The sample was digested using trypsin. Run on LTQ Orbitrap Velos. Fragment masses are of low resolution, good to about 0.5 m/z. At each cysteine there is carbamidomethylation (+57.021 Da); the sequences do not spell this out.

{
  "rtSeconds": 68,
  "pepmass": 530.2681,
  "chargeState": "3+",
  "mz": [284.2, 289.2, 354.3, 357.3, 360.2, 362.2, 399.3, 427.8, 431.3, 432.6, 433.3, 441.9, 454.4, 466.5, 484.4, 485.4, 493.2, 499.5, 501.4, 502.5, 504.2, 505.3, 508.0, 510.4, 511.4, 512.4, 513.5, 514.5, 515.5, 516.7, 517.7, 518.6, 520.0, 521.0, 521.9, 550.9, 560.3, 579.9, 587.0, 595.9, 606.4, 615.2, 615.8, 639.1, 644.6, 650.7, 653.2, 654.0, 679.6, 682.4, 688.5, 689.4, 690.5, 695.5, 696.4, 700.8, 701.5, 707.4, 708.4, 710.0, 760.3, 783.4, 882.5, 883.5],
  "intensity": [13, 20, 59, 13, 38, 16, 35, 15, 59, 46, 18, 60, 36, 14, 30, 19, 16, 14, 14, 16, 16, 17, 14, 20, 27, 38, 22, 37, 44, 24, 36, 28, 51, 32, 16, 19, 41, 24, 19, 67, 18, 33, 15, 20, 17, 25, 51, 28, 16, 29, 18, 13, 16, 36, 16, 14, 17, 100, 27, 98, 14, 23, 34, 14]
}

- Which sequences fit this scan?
  GLIDPGETVFEAANR (0.99)

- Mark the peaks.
  707.4 -> y6, 710.0 -> y13^2, 595.9 -> y11^2, 441.9 -> b9^2, 354.3 -> y6^2, 431.3 -> y4, 653.2 -> y12^2, 515.5 -> b10^2, 560.3 -> y5, 360.2 -> y3, 454.4 -> y8^2, 399.3 -> b4, 882.5 -> b9, 615.2 -> b12^2, 682.4 -> b7, 708.4 -> y6+i, 579.9 -> b11^2, 783.4 -> b8, 289.2 -> y2, 883.5 -> b9+i, 284.2 -> b3

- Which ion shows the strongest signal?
  Assignment for m/z 707.4: y6, i.e. the last 6 residues (FEAANR), charge 1+.

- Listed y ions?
  y2, y3, y4, y5, y6, y8, y11, y12 and y13.

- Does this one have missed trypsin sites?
  None were missed.